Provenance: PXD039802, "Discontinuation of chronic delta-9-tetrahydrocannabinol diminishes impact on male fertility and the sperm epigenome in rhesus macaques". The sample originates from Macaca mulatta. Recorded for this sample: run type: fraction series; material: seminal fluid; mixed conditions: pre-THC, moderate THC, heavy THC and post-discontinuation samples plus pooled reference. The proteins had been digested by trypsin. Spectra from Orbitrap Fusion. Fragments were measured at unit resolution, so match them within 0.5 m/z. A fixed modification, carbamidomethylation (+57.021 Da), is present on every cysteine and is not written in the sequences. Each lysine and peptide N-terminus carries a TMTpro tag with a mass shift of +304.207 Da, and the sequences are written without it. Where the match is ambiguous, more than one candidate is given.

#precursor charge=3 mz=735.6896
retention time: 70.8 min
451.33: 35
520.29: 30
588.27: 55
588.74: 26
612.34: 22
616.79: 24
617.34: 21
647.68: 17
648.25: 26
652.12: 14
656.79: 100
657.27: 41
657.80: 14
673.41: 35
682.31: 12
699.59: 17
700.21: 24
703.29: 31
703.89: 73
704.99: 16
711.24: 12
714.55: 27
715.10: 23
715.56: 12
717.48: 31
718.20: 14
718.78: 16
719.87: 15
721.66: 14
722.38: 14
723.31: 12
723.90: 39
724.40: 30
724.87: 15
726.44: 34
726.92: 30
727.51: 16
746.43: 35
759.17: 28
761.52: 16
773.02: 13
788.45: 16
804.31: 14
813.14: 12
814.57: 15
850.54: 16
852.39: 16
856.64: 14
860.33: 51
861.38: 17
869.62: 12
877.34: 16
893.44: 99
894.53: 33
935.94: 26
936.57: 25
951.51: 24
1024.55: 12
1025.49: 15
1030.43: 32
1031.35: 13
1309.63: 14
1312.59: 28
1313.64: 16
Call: TPENFPNAGLTM(ox)NYCR
Posterior probability: 90%
Modified residues: oxidation on M12
Elemental formula: C88[13C]7H146N24[15N]2O30S2
Error: +7.0 ppm
Cleavages seen: 8 of 15
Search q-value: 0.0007
From protein: Plasminogen (PLG, P12545)
Taxon: Macaca mulatta
Order not shown by the fragments: T1-N4, P6-A8, N13-Y14, C15-R16
Peak assignments:
588.27 → b8^2
612.34 → y4
616.79 → b9^2
656.79 → y11^2
673.41 → b10^2
715.10 → b11-H2O^2
723.90 → b11^2
746.43 → b4
759.17 → y5
788.45 → b12-H2O^2
860.33 → y6
861.38 → y6 isotope
893.44 → b5
894.53 → b5 isotope
935.94 → b14^2
1030.43 → y8
1031.35 → y8 isotope
1312.59 → y11
1313.64 → y11 isotope